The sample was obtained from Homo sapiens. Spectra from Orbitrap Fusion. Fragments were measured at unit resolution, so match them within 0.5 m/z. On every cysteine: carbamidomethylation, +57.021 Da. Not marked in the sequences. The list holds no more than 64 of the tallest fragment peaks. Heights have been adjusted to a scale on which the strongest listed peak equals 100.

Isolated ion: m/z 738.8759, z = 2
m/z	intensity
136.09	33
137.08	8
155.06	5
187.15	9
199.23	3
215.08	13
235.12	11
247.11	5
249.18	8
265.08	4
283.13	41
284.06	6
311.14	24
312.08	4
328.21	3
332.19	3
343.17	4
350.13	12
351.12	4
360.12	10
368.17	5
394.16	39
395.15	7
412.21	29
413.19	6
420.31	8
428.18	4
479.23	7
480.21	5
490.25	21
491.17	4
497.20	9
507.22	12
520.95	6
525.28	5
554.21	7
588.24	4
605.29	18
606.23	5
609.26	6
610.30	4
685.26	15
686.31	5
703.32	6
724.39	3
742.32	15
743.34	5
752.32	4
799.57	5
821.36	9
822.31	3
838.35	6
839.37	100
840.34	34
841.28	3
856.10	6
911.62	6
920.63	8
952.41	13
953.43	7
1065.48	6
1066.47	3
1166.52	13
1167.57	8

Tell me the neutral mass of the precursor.
That works out to 1475.737 Da: (m/z − 1.00728) × 2.

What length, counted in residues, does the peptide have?
It contains 12 residues.

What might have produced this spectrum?
FYTLIPHDFGMK[Label:13C(6)15N(2)]
Assignment confidence: confident

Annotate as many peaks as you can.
{"136.09": "imm(Y)", "155.06": "y(1)", "283.13": "a(2)", "311.14": "b(2)", "343.17": "y(3)", "394.16": "b(3)-H2O", "412.21": "b(3)", "413.19": "b(3) 13C", "420.31": "y(7) 2+", "490.25": "y(4)", "491.17": "y(4) 13C", "497.20": "a(4)", "507.22": "b(4)-H2O", "525.28": "b(4)", "588.24": "y(5)-NH3", "605.29": "y(5)", "606.23": "y(5) 13C", "724.39": "y(6)-H2O", "742.32": "y(6)", "743.34": "y(6) 13C", "821.36": "y(7)-H2O", "839.37": "y(7)", "840.34": "y(7) 13C", "952.41": "y(8)", "953.43": "y(8) 13C", "1065.48": "y(9)", "1066.47": "y(9) 13C", "1166.52": "y(10)", "1167.57": "y(10) 13C"}